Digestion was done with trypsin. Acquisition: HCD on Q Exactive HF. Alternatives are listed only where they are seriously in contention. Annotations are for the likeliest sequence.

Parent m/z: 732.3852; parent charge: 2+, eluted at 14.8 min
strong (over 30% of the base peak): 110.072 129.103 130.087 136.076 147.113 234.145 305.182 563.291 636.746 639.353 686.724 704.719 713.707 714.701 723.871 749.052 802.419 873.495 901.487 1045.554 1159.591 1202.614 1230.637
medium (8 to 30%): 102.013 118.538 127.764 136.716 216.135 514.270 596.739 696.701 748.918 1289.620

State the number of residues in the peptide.
A total of 14 residues.

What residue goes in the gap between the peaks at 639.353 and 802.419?
The two peaks differ by 163.066; this matches tyrosine (Y), residue mass 163.063.

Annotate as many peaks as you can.
y1 147.113
y2 234.145
y3 305.182
b6 639.353
b7 802.419
b8 901.487
b10 1045.554
b11 1159.591
b12 1230.637
y1-H2O 129.103
y1-NH3 130.087
y2-H2O 216.135
b10-H2O^2 514.270
a8 873.495
precursor-NH3^2 723.871
imm Y 136.076

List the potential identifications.
* RPLSNAYVGSNASK | 99%